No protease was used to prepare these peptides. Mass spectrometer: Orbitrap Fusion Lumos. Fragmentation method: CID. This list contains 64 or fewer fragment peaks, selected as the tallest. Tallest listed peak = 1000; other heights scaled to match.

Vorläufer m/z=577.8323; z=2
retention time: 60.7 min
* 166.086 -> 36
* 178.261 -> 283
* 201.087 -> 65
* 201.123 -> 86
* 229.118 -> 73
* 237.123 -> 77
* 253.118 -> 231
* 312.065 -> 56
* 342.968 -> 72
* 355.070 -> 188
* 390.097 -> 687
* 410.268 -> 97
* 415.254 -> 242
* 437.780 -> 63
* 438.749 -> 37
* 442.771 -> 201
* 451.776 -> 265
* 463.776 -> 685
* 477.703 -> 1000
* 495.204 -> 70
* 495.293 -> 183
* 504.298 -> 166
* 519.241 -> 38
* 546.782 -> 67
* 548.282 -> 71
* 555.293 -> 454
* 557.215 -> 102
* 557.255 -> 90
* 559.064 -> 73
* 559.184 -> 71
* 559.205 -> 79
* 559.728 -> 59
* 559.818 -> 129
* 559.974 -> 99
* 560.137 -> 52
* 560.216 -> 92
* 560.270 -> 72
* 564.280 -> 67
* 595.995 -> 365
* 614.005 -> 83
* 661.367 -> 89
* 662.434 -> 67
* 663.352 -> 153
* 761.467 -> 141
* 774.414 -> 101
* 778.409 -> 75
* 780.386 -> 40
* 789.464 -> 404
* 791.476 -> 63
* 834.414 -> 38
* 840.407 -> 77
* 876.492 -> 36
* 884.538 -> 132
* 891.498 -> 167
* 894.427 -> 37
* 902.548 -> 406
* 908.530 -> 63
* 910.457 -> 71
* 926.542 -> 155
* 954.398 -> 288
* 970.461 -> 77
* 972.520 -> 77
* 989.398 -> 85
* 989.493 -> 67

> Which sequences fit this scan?
VEYRIKISF
Estimated confidence: high, 99%
Lower-ranked matches: n/a

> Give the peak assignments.
463.776 is y7²⁺, 902.548 is b7, 789.464 is b6, 451.776 is b7²⁺, 253.118 is y2, 442.771 is b7-H2O²⁺, 495.293 is b8²⁺, 926.542 is y7, 761.467 is a6, 884.538 is b7-H2O, 661.367 is b5, 201.123 is a2, 229.118 is b2, 548.282 is b4, 908.530 is y7-H2O, 166.086 is y1